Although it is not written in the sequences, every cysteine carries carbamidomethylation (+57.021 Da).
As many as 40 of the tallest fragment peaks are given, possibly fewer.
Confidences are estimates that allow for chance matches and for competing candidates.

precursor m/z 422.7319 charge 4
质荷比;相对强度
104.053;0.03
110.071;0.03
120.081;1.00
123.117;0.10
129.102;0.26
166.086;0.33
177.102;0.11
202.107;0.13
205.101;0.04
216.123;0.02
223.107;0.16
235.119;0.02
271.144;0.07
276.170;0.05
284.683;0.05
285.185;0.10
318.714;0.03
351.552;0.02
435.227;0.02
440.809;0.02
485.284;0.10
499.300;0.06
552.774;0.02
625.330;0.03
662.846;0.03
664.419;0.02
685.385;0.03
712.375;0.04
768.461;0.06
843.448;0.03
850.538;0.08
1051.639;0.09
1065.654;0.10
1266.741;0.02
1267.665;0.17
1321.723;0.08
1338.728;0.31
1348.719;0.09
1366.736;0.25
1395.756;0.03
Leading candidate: FKKFISDKDASVVGF
Conf.: 90%
Monoisotopic mass: 1686.8981 Da; Explained intensity: 50%; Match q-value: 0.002; Protein match: Protein disulfide-isomerase A3 (Pdia3, P27773); Species: Mus musculus; Order not shown by the fragments: F1-K2, K3-I5, S6-S11
Interpreted peaks: 166.086 is y1 | 223.107 is y2 | 276.170 is b2 | 664.419 is b5 | 1267.665 is b11 | 1366.736 is b12 | 625.330 is b11-H2O(2+) | 1348.719 is b12-H2O | 120.081 is F immonium

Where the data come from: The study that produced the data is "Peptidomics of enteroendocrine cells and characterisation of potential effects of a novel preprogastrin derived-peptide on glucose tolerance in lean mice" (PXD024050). This one is from Mus musculus. The analysis was done without digesting the sample with a protease. Recorded on Q Exactive.